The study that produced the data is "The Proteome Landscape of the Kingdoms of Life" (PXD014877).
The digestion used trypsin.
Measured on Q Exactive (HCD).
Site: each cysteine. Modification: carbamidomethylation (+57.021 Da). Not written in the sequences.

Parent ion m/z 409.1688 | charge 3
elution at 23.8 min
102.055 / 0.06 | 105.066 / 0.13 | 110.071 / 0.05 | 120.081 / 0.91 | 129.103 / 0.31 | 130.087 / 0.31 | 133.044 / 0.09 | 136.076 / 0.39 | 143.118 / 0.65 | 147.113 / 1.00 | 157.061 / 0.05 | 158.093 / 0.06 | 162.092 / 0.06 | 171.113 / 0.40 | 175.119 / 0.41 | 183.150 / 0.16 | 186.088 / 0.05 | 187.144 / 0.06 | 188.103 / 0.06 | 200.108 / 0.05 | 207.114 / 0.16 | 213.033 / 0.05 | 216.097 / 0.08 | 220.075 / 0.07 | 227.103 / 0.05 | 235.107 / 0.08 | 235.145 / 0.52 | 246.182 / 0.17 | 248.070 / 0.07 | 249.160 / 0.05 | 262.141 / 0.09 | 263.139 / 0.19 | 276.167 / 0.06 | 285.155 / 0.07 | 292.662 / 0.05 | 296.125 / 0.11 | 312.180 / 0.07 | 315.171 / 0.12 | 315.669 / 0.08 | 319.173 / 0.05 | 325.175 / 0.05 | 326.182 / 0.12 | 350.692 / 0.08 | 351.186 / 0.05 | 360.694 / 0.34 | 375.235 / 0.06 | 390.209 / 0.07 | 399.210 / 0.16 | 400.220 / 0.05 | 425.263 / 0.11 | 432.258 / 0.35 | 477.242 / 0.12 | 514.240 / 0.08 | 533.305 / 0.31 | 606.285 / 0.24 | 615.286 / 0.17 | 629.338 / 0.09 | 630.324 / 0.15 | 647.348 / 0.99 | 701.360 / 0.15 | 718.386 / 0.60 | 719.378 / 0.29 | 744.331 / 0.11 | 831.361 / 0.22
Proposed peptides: {"FSCSETDSHR": "99%"}
Modified residues: only the fixed ones
Protein's organism: Gallus gallus
Neutral mass: 1224.485 Da
Marked peaks: 102.06 is immonium E; 110.07 is immonium H; 120.08 is immonium F; 133.04 is immonium C(cam); 158.09 is y1-NH3; 175.12 is y1; 200.11 is y3^2; 207.11 is a2; 235.11 is b2; 312.18 is y2; 399.21 is y3; 514.24 is y4; 615.29 is y5; 744.33 is y6; 831.36 is y7